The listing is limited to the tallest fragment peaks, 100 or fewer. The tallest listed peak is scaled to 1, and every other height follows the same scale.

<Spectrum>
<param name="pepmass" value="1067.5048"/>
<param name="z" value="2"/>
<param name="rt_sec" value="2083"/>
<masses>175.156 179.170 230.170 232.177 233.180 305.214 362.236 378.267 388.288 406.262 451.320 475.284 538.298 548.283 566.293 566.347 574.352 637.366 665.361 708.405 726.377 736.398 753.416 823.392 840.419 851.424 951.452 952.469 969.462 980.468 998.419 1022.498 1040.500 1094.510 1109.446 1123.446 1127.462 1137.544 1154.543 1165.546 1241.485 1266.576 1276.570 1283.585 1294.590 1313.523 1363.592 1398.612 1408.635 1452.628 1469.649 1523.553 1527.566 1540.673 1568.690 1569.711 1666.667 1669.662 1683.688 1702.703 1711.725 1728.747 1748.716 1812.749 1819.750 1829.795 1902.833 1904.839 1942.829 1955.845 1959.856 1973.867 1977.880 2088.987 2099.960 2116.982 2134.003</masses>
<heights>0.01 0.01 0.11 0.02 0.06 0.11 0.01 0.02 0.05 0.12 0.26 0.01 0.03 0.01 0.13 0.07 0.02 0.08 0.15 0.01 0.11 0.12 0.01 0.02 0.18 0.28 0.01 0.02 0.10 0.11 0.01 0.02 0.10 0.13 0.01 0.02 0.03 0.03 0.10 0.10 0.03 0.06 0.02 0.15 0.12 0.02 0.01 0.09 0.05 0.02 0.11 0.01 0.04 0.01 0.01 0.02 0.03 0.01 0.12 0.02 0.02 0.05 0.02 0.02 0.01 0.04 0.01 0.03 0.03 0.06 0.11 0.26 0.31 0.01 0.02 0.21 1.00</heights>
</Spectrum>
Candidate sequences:
1. (tmtpro)-TC(cam)VADENAENC(cam)DK(tmtpro) | 99%
Modifications: a TMTpro tag on the N-terminus, carbamidomethylation on C2, carbamidomethylation on C11 and a TMTpro tag on K13
Precursor error: -0.6 ppm
Backbone bonds with an ion: 12 of 12
From protein: Albumin (Alb, P02770)
Protein positions: 76-88
Species: Rattus norvegicus
Explained peaks: 305.214 tag ion, 378.267 a1, 406.262 b1, 451.320 y1, 538.298 a2, 548.283 b2-H2O, 566.293 b2, 566.347 y2, 637.366 a3, 665.361 b3, 708.405 a4, 726.377 y3, 736.398 b4, 823.392 y4-NH3, 840.419 y4, 851.424 b5, 951.452 y5-H2O, 952.469 a6, 969.462 y5, 980.468 b6, 1022.498 y6-H2O, 1040.500 y6, 1094.510 b7, 1154.543 y7, 1165.546 b8, 1276.570 b9-H2O, 1283.585 y8, 1294.590 b9, 1398.612 y9, 1408.635 b10, 1452.628 y10-NH3, 1469.649 y10, 1666.667 b12-NH3, 1683.688 b12, 1711.725 y12-NH3, 1728.747 y12, 2134.003 parent

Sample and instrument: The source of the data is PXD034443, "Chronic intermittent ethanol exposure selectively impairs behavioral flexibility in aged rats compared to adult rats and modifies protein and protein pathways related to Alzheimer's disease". Sample organism: Rattus norvegicus. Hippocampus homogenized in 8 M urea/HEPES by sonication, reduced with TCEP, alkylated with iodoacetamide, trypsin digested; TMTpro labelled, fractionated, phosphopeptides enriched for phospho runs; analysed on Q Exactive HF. Recorded for this sample: material: hippocampus; time: aged (70 weeks old at start); tmt mix: ethanol gavage and water gavage rats; fraction: 11. Protein digestion was performed with trypsin. Instrument used: Q Exactive HF.